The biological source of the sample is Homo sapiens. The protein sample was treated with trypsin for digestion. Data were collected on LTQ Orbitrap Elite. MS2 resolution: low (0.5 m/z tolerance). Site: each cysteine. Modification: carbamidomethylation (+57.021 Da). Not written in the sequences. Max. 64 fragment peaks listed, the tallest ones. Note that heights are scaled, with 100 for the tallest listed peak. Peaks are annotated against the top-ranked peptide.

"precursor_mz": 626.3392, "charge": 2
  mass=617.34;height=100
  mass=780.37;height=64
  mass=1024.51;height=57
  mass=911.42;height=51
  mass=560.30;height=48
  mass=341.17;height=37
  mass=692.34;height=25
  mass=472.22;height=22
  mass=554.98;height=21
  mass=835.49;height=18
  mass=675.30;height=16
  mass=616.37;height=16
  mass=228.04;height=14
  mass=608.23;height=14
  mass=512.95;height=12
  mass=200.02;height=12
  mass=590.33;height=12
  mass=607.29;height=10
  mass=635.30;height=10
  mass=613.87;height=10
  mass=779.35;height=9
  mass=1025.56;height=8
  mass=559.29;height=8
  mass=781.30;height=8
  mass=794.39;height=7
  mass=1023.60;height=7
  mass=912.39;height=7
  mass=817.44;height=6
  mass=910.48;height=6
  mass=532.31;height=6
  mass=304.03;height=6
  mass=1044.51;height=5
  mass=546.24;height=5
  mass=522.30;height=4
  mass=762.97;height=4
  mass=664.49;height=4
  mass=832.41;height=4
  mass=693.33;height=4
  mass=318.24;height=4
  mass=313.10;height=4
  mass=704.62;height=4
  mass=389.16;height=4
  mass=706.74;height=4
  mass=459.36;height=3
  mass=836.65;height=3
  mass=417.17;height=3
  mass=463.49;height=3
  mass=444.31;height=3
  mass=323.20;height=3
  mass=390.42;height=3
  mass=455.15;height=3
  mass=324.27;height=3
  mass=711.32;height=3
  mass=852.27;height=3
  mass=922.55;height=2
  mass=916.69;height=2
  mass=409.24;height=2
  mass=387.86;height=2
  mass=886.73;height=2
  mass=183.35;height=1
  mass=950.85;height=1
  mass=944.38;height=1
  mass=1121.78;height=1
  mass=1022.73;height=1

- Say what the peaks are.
  560.30 -> y6 | 780.37 -> y8 | 911.42 -> y9 | 1024.51 -> y10 | 512.95 -> y10²⁺ | 228.04 -> b2 | 341.17 -> b3 | 472.22 -> b4 | 635.30 -> b5 | 692.34 -> b6 | 1044.51 -> b10 | 323.20 -> b3-H2O | 455.15 -> b4-NH3 | 675.30 -> b6-NH3 | 200.02 -> a2 | 313.10 -> a3 | 444.31 -> a4 | 607.29 -> a5 | 693.33 -> b6 M+1 | 781.30 -> y8 M+1 | 912.39 -> y9 M+1 | 1025.56 -> y10 M+1

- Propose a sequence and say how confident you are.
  {"NILMYGPPGTGK(+4)": "99%"}